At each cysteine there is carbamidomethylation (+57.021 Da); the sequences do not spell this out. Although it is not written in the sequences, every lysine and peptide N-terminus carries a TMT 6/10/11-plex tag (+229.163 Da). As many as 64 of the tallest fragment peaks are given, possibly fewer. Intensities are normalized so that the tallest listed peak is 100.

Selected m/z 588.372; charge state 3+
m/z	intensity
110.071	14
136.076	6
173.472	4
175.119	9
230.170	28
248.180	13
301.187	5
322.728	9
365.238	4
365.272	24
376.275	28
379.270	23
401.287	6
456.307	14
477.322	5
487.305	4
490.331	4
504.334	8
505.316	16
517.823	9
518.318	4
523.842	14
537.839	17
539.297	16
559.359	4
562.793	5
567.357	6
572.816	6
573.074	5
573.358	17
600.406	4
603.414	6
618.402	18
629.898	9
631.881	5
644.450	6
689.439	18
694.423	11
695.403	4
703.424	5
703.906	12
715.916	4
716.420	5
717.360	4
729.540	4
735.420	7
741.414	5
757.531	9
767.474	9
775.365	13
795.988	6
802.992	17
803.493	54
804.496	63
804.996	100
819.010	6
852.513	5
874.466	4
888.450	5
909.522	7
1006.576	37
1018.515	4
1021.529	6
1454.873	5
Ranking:
1. GKIPGYALEK	99%
Mods: only the fixed ones
Elemental formula: C74[13C]12H142N15[15N]3O20
Theoretical neutral mass: 1762.0961 Da
Cleavages seen: 8 of 9
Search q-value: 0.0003
From protein: 3-hydroxy-3-methylglutaryl coenzyme A reductase (CTHT_0055290, G0SBZ0)
Location: 738-747
Neutral mass: 1762.094 Da
Order taken from the database: G1-K2
Annotated peaks:
y(1): 376.275
y(2): 505.316
y(3): 618.402
y(4): 689.439
y(6): 909.522
y(7): 1006.576
b(2): 644.450
b(2)^2+: 322.728
b(3): 757.531
b(3)^2+: 379.270
b(5)^2+: 456.307
b(6)^2+: 537.839
b(7)^2+: 573.358
b(8)^2+: 629.898
b(9)^2+: 694.423
y(2)-18: 487.305
a(3): 729.540
imm. Y: 136.076
whole tag: 230.170

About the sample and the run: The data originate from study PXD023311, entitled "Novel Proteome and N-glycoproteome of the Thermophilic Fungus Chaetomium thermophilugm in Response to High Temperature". Source organism: Thermochaetoides thermophila. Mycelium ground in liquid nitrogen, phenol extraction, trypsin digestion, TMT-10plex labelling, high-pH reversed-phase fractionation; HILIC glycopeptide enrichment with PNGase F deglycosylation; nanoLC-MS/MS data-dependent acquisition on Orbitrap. The sample: strain: CGMCC 3.17990; material: mycelium; medium: CCM medium; time: 3 days growth; temperature: 30, 50 and 55 °C mixed in one TMT set; fraction: 1. Digestion: trypsin. Mass spectrometer Q Exactive Plus, fragmentation HCD.